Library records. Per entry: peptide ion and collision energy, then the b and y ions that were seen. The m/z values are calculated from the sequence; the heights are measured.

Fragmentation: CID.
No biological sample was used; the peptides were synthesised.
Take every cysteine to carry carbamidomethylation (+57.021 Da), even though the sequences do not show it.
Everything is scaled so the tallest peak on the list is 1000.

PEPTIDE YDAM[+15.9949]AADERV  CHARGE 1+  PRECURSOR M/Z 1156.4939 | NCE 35
```text
403.230/320 [y3]
518.257/30 [y4]
660.331/30 [y6]
878.404/1000 [y8]
993.431/130 [y9]
1039.415/60 [b9]
```

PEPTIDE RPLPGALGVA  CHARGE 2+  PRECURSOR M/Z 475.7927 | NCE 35
```text
246.145/10 [y3]
254.161/30 [b2]
359.229/20 [y4]
367.245/40 [b3]
381.735/120 [b8^2]
431.269/1000 [b9^2]
584.340/30 [y7]
592.357/20 [b6]
697.424/30 [y8]
705.441/50 [b7]
762.462/170 [b8]
861.531/10 [b9]
```

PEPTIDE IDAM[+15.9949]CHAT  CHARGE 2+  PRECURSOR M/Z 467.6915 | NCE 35
```text
229.118/440 [b2]
300.155/80 [b3]
318.117/20 [y5^2]
328.162/40 [y3]
353.636/290 [y6^2]
372.644/100 [b6^2]
408.162/430 [b7^2]
411.149/850 [y7^2]
447.191/110 [b4]
488.192/140 [y4]
607.221/10 [b5]
635.228/250 [y5]
706.265/1000 [y6]
744.280/70 [b6]
815.317/40 [b7]
821.292/490 [y7]
```

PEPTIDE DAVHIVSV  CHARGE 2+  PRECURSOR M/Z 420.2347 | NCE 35
```text
187.071/110 [b2]
205.118/610 [y2]
286.140/20 [b3]
304.187/50 [y3]
361.695/110 [b7^2]
536.283/70 [b5]
554.330/40 [y5]
635.351/1000 [b6]
653.398/100 [y6]
722.383/400 [b7]
```

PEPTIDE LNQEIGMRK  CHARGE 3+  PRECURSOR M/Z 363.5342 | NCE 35
```text
228.134/130 [b2]
246.142/40 [y4^2]
303.214/310 [y2]
356.193/20 [b3]
431.234/830 [y7^2]
434.254/20 [y3]
471.745/40 [b8^2]
485.235/120 [b4]
488.256/1000 [y8^2]
491.276/50 [y4]
604.360/20 [y5]
```

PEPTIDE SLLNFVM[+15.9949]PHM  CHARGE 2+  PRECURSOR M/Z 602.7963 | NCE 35
```text
201.123/220 [b2]
287.117/180 [y2]
314.207/190 [b3]
384.170/680 [y3]
428.250/180 [b4]
446.196/70 [y7^2]
502.738/840 [y8^2]
528.271/210 [b9^2]
531.205/830 [y4]
559.280/190 [y9^2]
575.319/780 [b5]
630.274/1000 [y5]
674.387/320 [b6]
777.342/420 [y6]
821.423/330 [b7]
891.385/650 [y7]
1004.469/220 [y8]
1055.534/30 [b9]
```

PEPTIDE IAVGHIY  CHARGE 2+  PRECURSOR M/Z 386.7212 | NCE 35
```text
182.081/30 [y1]
185.128/450 [b2]
239.642/50 [b5^2]
284.197/60 [b3]
295.165/60 [y2]
296.184/20 [b6^2]
330.179/20 [y6^2]
341.218/10 [b4]
432.224/20 [y3]
478.277/20 [b5]
489.246/130 [y4]
588.314/1000 [y5]
591.361/40 [b6]
659.351/180 [y6]
```